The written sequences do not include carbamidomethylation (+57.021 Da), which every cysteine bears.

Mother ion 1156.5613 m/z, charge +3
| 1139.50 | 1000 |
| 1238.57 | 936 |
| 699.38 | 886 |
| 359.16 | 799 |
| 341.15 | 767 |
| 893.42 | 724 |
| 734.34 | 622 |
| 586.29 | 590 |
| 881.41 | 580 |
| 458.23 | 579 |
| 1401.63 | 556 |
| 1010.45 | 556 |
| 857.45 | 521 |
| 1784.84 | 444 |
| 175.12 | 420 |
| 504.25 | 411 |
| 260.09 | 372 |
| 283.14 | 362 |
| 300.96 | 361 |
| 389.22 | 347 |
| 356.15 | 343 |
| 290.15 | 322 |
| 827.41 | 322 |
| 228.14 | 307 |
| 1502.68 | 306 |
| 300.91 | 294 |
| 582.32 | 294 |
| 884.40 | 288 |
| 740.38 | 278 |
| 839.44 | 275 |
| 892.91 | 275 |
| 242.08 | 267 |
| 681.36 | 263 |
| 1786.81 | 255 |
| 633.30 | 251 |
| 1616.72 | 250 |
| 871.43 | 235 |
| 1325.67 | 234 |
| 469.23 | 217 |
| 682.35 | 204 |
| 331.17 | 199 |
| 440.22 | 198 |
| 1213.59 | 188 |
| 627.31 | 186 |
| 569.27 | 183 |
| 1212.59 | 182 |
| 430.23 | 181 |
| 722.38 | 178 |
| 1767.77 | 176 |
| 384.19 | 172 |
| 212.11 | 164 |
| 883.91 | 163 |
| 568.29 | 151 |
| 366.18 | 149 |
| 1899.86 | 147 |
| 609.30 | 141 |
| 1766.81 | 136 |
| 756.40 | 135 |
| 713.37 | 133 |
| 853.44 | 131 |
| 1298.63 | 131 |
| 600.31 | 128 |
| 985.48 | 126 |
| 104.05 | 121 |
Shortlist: {"DGSVVQIGTPEEILMNPANTYVEEFTEDVDR": "99%"}
Modifications: none
Chemical formula: C149H231N37O56S
Monoisotopic mass: 3466.6086 Da
Error: +15.4 ppm
Matched intensity: 81%
Cleavages seen: 23 of 30
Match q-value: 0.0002
Protein: Quaternary amine transport ATP-binding protein (opuAA, A0A1D2KA31)
Neutral mass: 3466.662 Da
Annotated peaks: immonium M at 104.05, y1 at 175.12, int(NP) at 212.11, int(VQ) at 228.14, b3-H2O at 242.08, b3 at 260.09, int(NPA) at 283.14, y2 at 290.15, a4 at 331.17, b4-H2O at 341.15, int(PEE) at 356.15, b4 at 359.16, int(PANT) at 384.19, y3 at 389.22, a5 at 430.23, b5-H2O at 440.22, b5 at 458.23, int(PEEI) at 469.23, y4 at 504.25, b6-H2O at 568.29, b6-NH3 at 569.27, int(PEEIL) at 582.32, b6 at 586.29, y5 at 633.30, b7-H2O at 681.36, b7-NH3 at 682.35, b7 at 699.38, int(PEEILM) at 713.37, y6 at 734.34, b8 at 756.40, b9-H2O at 839.44, b9 at 857.45, y7 at 881.41, y15-H2O(2+) at 883.91, y15-NH3(2+) at 884.40, y15(2+) at 892.91, y8 at 1010.45, y9 at 1139.50, b12 at 1212.59, b12 isotope at 1213.59, y10 at 1238.57, b13 at 1325.67, y11 at 1401.63, y12 at 1502.68, y13 at 1616.72, y15-H2O at 1766.81, y15 at 1784.84

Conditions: The sample: material: bacterial cells; medium: meat simulation medium; time: exponential growth phase. enzyme=trypsin. Spectra were recorded on Q Exactive HF-X using HCD fragmentation.